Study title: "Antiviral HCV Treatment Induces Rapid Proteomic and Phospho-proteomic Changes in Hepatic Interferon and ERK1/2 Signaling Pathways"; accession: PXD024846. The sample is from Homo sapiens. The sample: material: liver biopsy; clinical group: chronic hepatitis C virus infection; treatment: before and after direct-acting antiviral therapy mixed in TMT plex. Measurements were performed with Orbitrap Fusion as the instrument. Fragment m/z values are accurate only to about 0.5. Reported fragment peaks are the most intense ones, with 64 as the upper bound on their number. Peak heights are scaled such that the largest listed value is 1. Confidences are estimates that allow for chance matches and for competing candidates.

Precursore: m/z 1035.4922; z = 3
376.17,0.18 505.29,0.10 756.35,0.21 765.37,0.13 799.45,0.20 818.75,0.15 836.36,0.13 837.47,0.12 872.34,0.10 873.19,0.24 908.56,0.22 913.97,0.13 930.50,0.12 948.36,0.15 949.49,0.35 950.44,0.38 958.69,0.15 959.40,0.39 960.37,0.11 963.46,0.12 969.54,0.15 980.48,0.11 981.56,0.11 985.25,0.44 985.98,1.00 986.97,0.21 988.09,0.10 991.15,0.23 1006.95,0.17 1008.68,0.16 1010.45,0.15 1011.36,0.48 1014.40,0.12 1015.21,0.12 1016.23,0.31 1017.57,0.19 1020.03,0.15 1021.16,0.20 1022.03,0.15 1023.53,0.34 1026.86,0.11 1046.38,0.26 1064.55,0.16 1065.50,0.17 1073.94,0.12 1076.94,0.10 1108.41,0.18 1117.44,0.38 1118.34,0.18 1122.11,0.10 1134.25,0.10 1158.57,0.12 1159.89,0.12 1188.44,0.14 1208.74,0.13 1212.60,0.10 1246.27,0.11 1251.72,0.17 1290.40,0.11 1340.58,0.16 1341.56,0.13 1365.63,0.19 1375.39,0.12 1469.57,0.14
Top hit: (tmt)-LC(cam)YVALDFEQEM(ox)ATAASSSS(ph)LEK(tmt)
Chance of being right: 0.50
Other possibilities: (tmt)-LC(cam)YVALDFEQEM(ox)ATAASSS(ph)SLEK(tmt) - 0.45
Precursor neutral mass: 3103.455 Da
Fragment annotation for the first candidate: 376.17 = y_1 | 505.29 = y_2 | 765.37 = b_4 | 799.45 = b_11(2+) | 818.75 = y_13(2+) | 836.36 = b_5 | 872.34 = y_5 | 908.56 = b_13(2+) | 948.36 = y_7-H3PO4 | 949.49 = b_6 | 950.44 = b_14-H2O(2+) or b_14-NH3(2+) | 959.40 = y_6 | 960.37 = y_6 iso1 | 985.25 = b_15-H2O(2+) | 1021.16 = y_16(2+) or b_16-H2O(2+) | 1046.38 = y_7 | 1064.55 = b_7 or b_17-H2O(2+) | 1073.94 = b_17(2+) | 1117.44 = y_8 | 1118.34 = y_8 iso1 | 1188.44 = y_9 | 1251.72 = b_21-H3PO4(2+) | 1340.58 = b_9 | 1341.56 = b_9 iso1